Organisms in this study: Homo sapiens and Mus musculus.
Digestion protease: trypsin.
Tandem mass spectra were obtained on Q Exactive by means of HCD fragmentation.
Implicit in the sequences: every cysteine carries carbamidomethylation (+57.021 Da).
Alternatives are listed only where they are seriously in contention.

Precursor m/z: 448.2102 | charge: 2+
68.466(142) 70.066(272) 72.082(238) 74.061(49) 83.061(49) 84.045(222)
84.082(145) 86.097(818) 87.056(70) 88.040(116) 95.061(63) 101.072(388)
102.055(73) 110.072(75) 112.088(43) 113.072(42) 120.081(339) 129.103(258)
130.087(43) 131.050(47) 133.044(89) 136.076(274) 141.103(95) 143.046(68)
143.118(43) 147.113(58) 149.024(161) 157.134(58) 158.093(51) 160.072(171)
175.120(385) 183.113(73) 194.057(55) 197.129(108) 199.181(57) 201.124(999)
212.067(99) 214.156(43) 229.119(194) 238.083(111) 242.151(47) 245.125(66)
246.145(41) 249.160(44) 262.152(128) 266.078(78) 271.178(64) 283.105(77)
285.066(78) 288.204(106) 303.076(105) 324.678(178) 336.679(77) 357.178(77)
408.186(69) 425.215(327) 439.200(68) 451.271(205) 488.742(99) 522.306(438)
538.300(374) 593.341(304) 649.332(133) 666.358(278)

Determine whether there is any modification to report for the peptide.
Yes, the peptide is modified: formylation on the N-terminus.

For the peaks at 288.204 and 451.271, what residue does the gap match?
The difference is 163.067, which corresponds to tyrosine (Y), residue mass 163.063.

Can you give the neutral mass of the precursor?
The value is 894.406 Da, the product of (m/z − 1.00728) and 2.

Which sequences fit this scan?
[Formyl]-NCAAYLR - high, 90%

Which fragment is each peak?
175.120: y(1) | 288.204: y(2) | 451.271: y(3) | 522.306: y(4) | 593.341: y(5) | 143.046: b(1) | 303.076: b(2) | 158.093: y(1)-17 | 271.178: y(2)-17 | 285.066: b(2)-18 | 439.200: parent-18^2 | 86.097: imm(L/I) | 87.056: imm(N) | 112.088: imm(R-17) | 133.044: imm(C(cam)) | 136.076: imm(Y)

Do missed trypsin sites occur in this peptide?
No.

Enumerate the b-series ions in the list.
b1 and b2.

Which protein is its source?
Myosin-9 (Myh9, Q8VDD5, Mus musculus), residues 815 to 821.

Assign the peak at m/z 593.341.
The ion y(5) gives the peak at m/z 593.341; it corresponds to the last 5 residues (AAYLR), charge 1+.